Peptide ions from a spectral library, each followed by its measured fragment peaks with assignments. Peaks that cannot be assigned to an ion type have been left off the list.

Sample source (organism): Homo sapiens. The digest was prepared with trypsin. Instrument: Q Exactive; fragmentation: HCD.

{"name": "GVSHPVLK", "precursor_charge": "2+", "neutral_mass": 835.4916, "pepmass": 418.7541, "mzs": [60.045, 70.066, 72.082, 84.082, 86.097, 110.072, 129.102, 130.086, 147.113, 157.097, 169.134, 197.103, 197.128, 225.098, 235.118, 242.185, 260.197, 297.191, 310.214, 340.707, 353.193, 381.188, 456.318, 549.313, 577.308, 680.410], "intensities": [3, 17, 39, 24, 80, 23, 100, 22, 22, 16, 6, 6, 17, 18, 3, 3, 17, 3, 9, 3, 5, 5, 30, 3, 4, 7], "annotation": ["imm. S", "imm. P", "imm. V", "imm. K-NH3", "imm. L/I", "imm. H", "a2", "y1-NH3", "y1", "b2", "int. PV-CO", "int. SH-CO", "int. PV", "int. SH", "int. HP", "y2-H2O", "y2", "y5^2+", "int. PVL", "y6^2+", "a4", "b4", "y4", "a6", "b6", "y6"]}
How sure: 95%

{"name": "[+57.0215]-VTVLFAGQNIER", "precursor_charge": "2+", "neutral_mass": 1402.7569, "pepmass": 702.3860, "mzs": [101.071, 102.055, 120.081, 129.102, 158.092, 173.128, 175.118, 185.164, 201.123, 213.158, 230.149, 240.133, 258.143, 339.201, 357.212, 470.296, 716.366, 787.402, 934.471, 1047.554, 1146.623, 1247.673], "intensities": [11, 4, 16, 100, 4, 6, 30, 6, 8, 7, 14, 90, 21, 63, 14, 10, 24, 32, 43, 41, 30, 10], "annotation": ["imm. Q", "imm. E", "imm. F", "a1", "y1-NH3", "int. TV-CO", "y1", "int. VL-CO", "int. TV", "int. VL", "a2", "b2-H2O", "b2", "b3-H2O", "b3", "b4", "y6", "y7", "y8", "y9", "y10", "y11"]}
How sure: 85%